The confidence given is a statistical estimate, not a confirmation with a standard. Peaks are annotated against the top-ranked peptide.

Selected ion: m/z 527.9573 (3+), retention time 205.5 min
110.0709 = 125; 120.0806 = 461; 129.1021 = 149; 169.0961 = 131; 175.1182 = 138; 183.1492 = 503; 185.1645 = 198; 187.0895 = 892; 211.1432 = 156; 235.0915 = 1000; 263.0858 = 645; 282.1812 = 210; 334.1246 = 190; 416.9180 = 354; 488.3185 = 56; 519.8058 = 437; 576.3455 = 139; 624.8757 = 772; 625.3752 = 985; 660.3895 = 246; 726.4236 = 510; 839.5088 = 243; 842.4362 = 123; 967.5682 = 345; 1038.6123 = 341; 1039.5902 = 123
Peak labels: 175.1182 [y_1 +R] | 488.3185 [y_4 +VLT] | 625.3752 [y_5 +H] | 726.4236 [y_6 +T] | 839.5088 [y_7 +L] | 967.5682 [y_8 +Q] | 1038.6123 [y_9 +A] | 519.8058 [y_9^2] | 576.3455 [y_10^2 +L] | 624.8757 [y_11^2 +P] | 416.9180 [y_11^3] | 660.3895 [y_12^2 +A] | 263.0858 [b_2 +MM] | 334.1246 [b_3 +A] | 235.0915 [a_2] | 169.0961 [int(AP)] | 183.1492 [int(PL-28)] | 211.1432 [int(PL)] | 282.1812 [int(APL)] | 110.0709 [imm. H]
Top candidate: MMAPLAQLTHVLTR
Certainty: 0.99
Elemental formula: C69H120N20O18S2
Monoisotopic mass: 1580.8531 Da
Mass error: -1.9 ppm
Cleavages seen: 10 of 13
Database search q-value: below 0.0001
Protein's organism: Pseudomonas putida
Observed mass: 1580.850 Da
Order not shown by the fragments: V11-T13

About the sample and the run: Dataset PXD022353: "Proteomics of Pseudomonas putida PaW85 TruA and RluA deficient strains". The sample under study is from Pseudomonas putida KT2440. Conditions of this sample: strain: PaW85 (KT2440 isogenic); material: whole cells; genotype: wild type; medium: M9 glucose + casamino acids; time: mid-log phase. Peptides were generated by digestion with trypsin. Data acquired on LTQ Orbitrap XL.